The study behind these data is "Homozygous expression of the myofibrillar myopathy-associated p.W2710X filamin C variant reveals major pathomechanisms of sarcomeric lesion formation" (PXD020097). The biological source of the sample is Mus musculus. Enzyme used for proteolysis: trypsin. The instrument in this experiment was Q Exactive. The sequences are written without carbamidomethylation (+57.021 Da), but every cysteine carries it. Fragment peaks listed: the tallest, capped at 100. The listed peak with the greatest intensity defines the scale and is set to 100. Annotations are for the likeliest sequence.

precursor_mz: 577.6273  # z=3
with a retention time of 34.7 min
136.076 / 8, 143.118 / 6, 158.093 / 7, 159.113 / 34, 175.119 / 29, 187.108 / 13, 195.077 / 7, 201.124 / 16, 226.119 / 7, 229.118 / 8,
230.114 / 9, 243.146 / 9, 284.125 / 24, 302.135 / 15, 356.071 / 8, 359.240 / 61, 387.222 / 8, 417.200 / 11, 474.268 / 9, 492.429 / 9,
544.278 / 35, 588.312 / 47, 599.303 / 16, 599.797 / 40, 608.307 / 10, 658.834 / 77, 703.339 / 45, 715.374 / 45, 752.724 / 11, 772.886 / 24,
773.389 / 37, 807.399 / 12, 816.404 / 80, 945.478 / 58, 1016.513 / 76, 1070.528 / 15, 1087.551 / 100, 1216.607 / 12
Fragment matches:
158.093: y1-NH3
159.113: a2
175.119: y1
187.108: b2
201.124: int(DL-CO)
229.118: int(DL)
230.114: int(TQ)
243.146: int(NK)
284.125: b3-H2O
302.135: b3
359.240: y3
417.200: int(SDLT)
474.268: y4
544.278: y10 2+
588.312: y5
599.303: y11-H2O 2+
599.797: y11-NH3 2+
608.307: y11 2+
658.834: y12 2+
703.339: y6
772.886: y14 2+
773.389: y14 2+ isotope
807.399: y15-H2O 2+
816.404: y15 2+
945.478: y8
1016.513: y9
1070.528: y10-NH3
1087.551: y10
Potential peptides:
  VSDLTQAANKN[Deamidated]NDALR, probability 0.95
Mods: deamidation on N11
Calculated mass: 1729.8595 Da
Precursor neutral mass: 1729.860 Da
Order not shown by the fragments: N9-K10, A14-L15